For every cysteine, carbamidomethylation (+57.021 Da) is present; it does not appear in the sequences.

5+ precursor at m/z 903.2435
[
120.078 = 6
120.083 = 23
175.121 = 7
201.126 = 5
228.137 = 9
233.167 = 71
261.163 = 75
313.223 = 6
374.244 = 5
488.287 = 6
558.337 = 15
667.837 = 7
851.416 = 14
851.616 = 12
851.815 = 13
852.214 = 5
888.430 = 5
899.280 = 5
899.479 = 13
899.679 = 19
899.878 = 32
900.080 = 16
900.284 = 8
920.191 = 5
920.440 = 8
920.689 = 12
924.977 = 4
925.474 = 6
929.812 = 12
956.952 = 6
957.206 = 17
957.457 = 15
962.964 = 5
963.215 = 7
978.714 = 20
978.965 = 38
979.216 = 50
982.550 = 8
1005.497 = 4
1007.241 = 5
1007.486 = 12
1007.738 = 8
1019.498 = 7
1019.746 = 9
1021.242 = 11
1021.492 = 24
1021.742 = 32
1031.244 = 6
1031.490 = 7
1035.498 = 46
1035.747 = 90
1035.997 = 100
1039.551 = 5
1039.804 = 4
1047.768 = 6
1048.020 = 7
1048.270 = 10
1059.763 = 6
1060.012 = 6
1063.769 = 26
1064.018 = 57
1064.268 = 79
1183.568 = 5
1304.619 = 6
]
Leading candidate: LFIGGLSFETTEESLRNYYEQWGKLTDCVVM(+15.99)RDPASKR - 60%; other - 40%
Fragment ions:
imm F	120.083
y1	175.121
a2	233.167
b2	261.163
b3	374.244
b5	488.287
y5	558.337
y11 2+	667.837
y16 2+	924.977
y16 2+ isotope	925.474
y29 3+	1183.568
y32 3+	1304.619

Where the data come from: Origin (species): Homo sapiens. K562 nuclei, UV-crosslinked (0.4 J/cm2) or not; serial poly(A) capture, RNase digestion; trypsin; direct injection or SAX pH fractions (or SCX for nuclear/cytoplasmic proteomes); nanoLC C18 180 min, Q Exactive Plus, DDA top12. Sample conditions: strain: K562; material: nuclear fraction; extract: total protein; method: nanoLC-MS/MS Q Exactive Plus, data-dependent; fraction: unfractionated. Protease: trypsin. Note that fragmentation was by HCD.